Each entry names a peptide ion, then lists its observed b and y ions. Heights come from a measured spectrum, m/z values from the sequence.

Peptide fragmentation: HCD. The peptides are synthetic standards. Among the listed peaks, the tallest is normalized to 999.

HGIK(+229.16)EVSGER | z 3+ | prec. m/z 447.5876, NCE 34
- (175.119 : 180) <y1>
- (195.088 : 180) <b2>
- (308.172 : 30) <b3>
- (333.218 : 90) <b4++>
- (361.183 : 20) <y3>
- (397.740 : 70) <b5++>
- (448.215 : 350) <y4>
- (490.790 : 20) <b7++>
- (517.296 : 240) <y7++>
- (519.301 : 20) <b8++>
- (547.283 : 70) <y5>
- (573.838 : 240) <y8++>
- (583.822 : 40) <b9++>
- (602.348 : 999) <y9++>
- (676.326 : 60) <y6>

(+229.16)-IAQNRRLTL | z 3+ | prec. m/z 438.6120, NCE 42
- (132.102 : 190) <y1>
- (233.150 : 110) <y2>
- (343.254 : 999) <b1>
- (406.751 : 180) <b5++>
- (414.291 : 569) <b2>
- (484.801 : 20) <b6++>
- (486.291 : 120) <y8++>
- (502.335 : 50) <y4>
- (542.350 : 140) <b3>
- (656.393 : 40) <b4>
- (812.494 : 30) <b5>

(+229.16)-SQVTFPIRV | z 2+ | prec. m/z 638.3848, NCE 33
- (274.187 : 111) <y2>
- (317.202 : 278) <b1>
- (445.261 : 389) <b2>
- (484.324 : 222) <y4>
- (544.329 : 278) <b3>
- (579.845 : 999) <b8++>
- (631.393 : 166) <y5>
- (645.377 : 500) <b4>
- (732.440 : 278) <y6>
- (792.445 : 777) <b5>
- (831.509 : 166) <y7>
- (959.567 : 166) <y8>
- (1002.582 : 166) <b7>

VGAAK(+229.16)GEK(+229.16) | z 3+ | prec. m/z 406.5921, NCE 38
- (157.097 : 380) <b2>
- (228.134 : 150) <b3>
- (376.276 : 390) <y1>
- (460.302 : 579) <y4++>
- (495.821 : 440) <y5++>
- (505.318 : 100) <y2>
- (531.340 : 230) <y6++>
- (559.850 : 999) <y7++>
- (562.340 : 519) <y3>

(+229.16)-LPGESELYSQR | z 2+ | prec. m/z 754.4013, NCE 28
- (175.119 : 70) <y1>
- (303.178 : 10) <y2>
- (343.254 : 999) <b1>
- (390.210 : 30) <y3>
- (440.307 : 10) <b2>
- (553.273 : 20) <y4>
- (583.278 : 100) <y10++>
- (626.371 : 50) <b4>
- (666.357 : 80) <y5>
- (713.403 : 10) <b5>
- (795.400 : 10) <y6>
- (842.446 : 100) <b6>
- (882.432 : 70) <y7>
- (955.530 : 60) <b7>
- (1011.474 : 10) <y8>
- (1068.496 : 30) <y9>
- (1118.593 : 50) <b8>
- (1165.548 : 889) <y10>
- (1205.625 : 20) <b9>
- (1333.684 : 30) <b10>

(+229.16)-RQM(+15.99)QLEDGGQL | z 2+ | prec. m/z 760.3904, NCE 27
- (260.160 : 30) <y2>
- (374.203 : 20) <y4>
- (386.271 : 30) <b1>
- (451.758 : 10) <b5++>
- (489.230 : 20) <y5>
- (514.330 : 10) <b2>
- (516.279 : 80) <b6++>
- (573.792 : 999) <b7++>
- (602.303 : 30) <b8++>
- (618.273 : 20) <y6>
- (630.814 : 50) <b9++>
- (661.365 : 20) <b3>
- (694.843 : 420) <b10++>
- (731.357 : 20) <y7>
- (789.424 : 10) <b4>
- (902.508 : 20) <b5>
- (1031.551 : 20) <b6>
- (1146.578 : 20) <b7>
- (1203.599 : 10) <b8>
- (1260.620 : 20) <b9>